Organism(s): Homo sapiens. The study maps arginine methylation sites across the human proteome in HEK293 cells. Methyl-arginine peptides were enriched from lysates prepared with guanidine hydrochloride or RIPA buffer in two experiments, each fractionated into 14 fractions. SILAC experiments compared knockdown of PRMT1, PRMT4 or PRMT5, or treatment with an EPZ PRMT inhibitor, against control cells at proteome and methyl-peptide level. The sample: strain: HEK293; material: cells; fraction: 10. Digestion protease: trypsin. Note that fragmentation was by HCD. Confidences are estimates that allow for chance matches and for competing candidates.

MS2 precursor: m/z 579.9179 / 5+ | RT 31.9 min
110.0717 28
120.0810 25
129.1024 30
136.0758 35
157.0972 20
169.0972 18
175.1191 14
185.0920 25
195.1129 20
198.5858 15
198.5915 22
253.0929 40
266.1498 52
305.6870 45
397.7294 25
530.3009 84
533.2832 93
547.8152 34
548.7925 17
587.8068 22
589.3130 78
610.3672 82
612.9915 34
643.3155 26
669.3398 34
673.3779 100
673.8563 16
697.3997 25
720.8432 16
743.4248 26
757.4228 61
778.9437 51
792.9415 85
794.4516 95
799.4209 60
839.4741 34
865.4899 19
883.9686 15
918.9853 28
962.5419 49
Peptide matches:
#1 HDPPPRRPAAPPGPPGPAAPPAPSPAAPVR 90%
Modifications: none | Mass error: +4.0 ppm | Matched intensity: 59% | From protein: Zinc finger protein ZFPM1 (ZFPM1, Q8IX07) | Neutral mass: 2894.553 Da
Explained peaks: {"Imm-H": 110.0717, "internal-PS-CO": 157.0972, "internal-PA": 169.0972, "y1": 175.1191, "internal-PS": 185.0920, "internal-PP": 195.1129, "b2": 253.0929, "internal-APP": 266.1498, "y6^2": 305.6870, "y8^2": 397.7294, "y11^2": 530.3009, "b16^3": 533.2832, "b18^3": 589.3130, "y6": 610.3672, "b19^3": 612.9915, "b13^2": 673.8563, "y7": 697.3997, "y8": 794.4516, "b16^2": 799.4209, "y9": 865.4899, "b19^2": 918.9853, "y10": 962.5419}